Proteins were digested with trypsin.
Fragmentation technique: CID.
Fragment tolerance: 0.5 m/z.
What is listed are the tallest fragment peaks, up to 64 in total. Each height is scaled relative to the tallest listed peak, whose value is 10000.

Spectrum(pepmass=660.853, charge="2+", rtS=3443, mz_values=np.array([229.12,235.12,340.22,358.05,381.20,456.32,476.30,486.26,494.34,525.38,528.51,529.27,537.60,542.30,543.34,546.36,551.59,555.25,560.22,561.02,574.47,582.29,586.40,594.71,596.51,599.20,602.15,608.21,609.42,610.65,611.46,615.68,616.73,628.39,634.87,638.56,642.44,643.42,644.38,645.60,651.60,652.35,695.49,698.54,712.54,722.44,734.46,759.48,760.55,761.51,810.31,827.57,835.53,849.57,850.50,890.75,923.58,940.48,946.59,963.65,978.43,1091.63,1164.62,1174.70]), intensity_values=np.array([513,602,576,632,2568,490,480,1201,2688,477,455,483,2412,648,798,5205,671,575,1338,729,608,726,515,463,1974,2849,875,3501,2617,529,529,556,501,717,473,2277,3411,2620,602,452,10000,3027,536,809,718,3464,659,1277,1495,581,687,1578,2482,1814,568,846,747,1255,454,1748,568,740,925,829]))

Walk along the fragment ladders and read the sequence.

From precursor m/z 660.853 and charge 2+, the neutral mass comes to 1319.691 Da.

Reading the y ions from the C-terminus, with water plus a proton (19.018) as the start:
y 381.20: +362.18 = a gap of unknown composition
y 494.34: +113.14 = L/I
y 722.44: +228.10 = a gap (could be D + L/I, or E + V, or M + P, or N + N, in either order)
y 835.53: +113.09 = L/I
y 963.65: +128.12 = K/Q
y 1091.63: +127.98 = K/Q
MH+ minus the last y ion: 229.07 = a gap (could be D + N, or K/Q + T, in either order)

b ladder as read from the N-terminus, with a proton (1.007) as the base:
b 358.05: +357.04 = a gap of unknown composition
b 486.26: +128.21 = K/Q
b 599.20: +112.94 = L/I
b 712.54: +113.34 = L/I
b 940.48: +227.94 = a gap (could be D + L/I, or E + V, or M + P, or N + N, in either order)
b 1174.70: +234.22 = a gap (could be A + Y, or F + S, or H + P, or M(+15.99) + S, in either order)
Last b ion to whole peptide (MH+, less water): 127.99 = K/Q

From b 712.54, y 494.34 and the neutral mass: 114.83 = D

That gives (229.07 Da)(K/Q)(K/Q)LLDL(234.22 Da)(K/Q); these steps do not settle the rest. L is written for L/I.

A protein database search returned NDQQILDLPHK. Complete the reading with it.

Gap 229.07 -> ND (229.070)
Gap 234.22 -> PH (234.112)
Whole peptide: calculated 1319.683 Da, measured 1319.691.

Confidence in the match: strong, 90%
Peak identities:
b3-H2O: 340.22
b3: 358.05
y3: 381.20
y4-H2O: 476.30
b4: 486.26
y4: 494.34
y9++: 546.36
b5-NH3: 582.29
b5: 599.20
parent-H2O++: 651.60
b6-NH3: 695.49
b6: 712.54
y6: 722.44
b7-NH3: 810.31
y7: 835.53
b8-NH3: 923.58
b8: 940.48
y8-NH3: 946.59
y8: 963.65
y9: 1091.63
b10: 1174.70